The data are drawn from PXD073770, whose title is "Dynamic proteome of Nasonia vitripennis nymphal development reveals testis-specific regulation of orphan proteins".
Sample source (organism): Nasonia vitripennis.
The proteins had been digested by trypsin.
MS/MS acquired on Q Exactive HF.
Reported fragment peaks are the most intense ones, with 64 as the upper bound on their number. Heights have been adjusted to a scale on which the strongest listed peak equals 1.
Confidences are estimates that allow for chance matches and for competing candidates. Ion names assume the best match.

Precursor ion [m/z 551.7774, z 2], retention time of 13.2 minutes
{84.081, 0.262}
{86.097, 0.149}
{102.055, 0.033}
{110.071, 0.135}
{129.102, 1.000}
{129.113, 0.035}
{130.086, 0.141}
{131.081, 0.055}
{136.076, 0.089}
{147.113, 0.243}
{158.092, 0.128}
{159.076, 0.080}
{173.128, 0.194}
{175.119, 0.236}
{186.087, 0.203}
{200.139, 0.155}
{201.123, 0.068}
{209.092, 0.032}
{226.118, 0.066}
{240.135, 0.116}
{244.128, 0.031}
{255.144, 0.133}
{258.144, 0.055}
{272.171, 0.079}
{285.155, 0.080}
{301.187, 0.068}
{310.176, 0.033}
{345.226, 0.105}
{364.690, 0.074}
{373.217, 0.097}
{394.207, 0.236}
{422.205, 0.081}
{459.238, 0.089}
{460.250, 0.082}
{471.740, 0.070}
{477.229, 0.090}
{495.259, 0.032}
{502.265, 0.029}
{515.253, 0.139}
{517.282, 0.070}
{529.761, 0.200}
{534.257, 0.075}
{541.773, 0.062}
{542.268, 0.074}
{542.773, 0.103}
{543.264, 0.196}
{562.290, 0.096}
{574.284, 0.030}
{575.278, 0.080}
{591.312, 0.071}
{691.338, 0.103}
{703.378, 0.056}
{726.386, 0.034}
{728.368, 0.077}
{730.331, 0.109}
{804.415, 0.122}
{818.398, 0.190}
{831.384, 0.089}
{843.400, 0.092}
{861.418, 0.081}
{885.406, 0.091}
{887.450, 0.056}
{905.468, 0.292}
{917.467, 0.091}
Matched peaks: y1 175.119, y2 272.171, y3 373.217, y4 502.265, y6²⁺ 394.207, b2 201.123, b6 730.331, b7 831.384, y1-NH3 158.092, y2-NH3 255.144, y7-NH3 885.406, a2 173.128, precursor-H2O²⁺ 542.773, precursor-NH3²⁺ 543.264, immonium L/I 86.097, immonium E 102.055, immonium R 129.113
Top hit: SLDREETPR
Confidence in the match: 0.99
Other contenders: n/a
Molecular formula: C44H75N15O18
Precursor neutral mass: 1101.540 Da